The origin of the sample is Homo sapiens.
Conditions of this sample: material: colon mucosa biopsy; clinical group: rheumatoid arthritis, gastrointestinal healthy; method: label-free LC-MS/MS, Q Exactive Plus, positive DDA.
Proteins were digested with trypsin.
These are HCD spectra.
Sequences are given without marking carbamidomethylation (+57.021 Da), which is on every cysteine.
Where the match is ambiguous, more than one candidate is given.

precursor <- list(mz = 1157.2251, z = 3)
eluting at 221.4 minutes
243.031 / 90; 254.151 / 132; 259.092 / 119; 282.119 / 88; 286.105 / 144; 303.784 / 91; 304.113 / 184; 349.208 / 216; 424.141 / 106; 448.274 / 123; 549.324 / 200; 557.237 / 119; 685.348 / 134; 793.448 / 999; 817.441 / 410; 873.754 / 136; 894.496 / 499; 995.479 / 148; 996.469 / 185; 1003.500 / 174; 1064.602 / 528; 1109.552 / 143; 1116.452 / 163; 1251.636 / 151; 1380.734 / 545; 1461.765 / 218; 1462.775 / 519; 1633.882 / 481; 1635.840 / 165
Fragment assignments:
* 349.208 = y3 +TTK
* 448.274 = y4 +V
* 549.324 = y5 +T
* 793.448 = y7 +PF
* 894.496 = y8 +T
* 1064.602 = y10 +GL
* 1380.734 = y13 +STQ
* 1633.882 = y16 +PGV
* 817.441 = y16 2+
* 1462.775 = y14-NH3
* 254.151 = internal-PGV
Assignment: FDFQGTCNYVLATTGCPGVSTQGLTPFTVTTK selected as M+1
Confidence in the match: 85%
Formula: C153H234N38O50S2
Theoretical neutral mass: 3467.6377 Da
Explained intensity: 65%
Organism: Homo sapiens
Order not fixed by the main ion series: F1-C16, P17-V19, S20-Q22, G23-L24, P26-F27, T30-K32